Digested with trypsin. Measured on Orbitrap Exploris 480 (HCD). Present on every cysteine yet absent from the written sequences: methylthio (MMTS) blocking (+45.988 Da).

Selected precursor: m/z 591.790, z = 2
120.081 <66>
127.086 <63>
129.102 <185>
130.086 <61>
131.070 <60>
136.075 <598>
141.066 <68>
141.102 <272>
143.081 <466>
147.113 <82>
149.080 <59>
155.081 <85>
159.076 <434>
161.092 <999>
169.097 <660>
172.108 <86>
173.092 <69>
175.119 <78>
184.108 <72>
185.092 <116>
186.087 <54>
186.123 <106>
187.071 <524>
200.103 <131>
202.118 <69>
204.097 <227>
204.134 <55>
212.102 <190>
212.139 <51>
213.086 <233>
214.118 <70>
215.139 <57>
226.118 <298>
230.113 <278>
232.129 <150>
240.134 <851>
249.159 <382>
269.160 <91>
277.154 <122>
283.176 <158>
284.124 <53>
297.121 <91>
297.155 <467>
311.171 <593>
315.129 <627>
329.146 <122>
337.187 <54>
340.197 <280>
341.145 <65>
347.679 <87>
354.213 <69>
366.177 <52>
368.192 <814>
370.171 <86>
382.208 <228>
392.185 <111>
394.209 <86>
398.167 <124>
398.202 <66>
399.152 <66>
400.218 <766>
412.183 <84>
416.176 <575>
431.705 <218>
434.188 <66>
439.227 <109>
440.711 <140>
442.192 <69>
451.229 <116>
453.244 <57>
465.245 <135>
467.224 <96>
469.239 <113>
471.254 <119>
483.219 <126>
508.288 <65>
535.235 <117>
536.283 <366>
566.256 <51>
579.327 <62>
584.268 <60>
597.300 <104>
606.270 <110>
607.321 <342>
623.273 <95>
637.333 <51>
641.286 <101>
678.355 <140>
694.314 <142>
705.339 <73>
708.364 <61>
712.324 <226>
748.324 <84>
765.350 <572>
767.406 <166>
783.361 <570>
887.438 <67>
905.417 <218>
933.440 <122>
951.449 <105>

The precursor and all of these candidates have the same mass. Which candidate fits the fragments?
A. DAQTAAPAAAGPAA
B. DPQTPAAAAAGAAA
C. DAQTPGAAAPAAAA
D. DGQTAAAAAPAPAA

Pick C, DAQTPGAAAPAAAA. b and y ions with a match: 5 for A, 6 for B, 12 for C and 1 for D.

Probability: 98%
Matched peaks:
143.081  y2-H2O
159.076  a2
161.092  y2
187.071  b2
200.103  int. GAA
214.118  y3-H2O
226.118  int. PGA
232.129  y3
240.134  int. AAP
297.121  b3-H2O
297.155  int. PGAA
311.171  int. AAAP
315.129  b3
368.192  int. PGAAA
398.167  b4-H2O
398.202  int. AQTP
399.152  b4-NH3
400.218  y5
416.176  b4
465.245  int. PGAAAP
471.254  y6
623.273  b7-H2O
641.286  b7
694.314  b8-H2O
712.324  b8
765.350  b9-H2O
767.406  y10
783.361  b9
933.440  b11-H2O
951.449  b11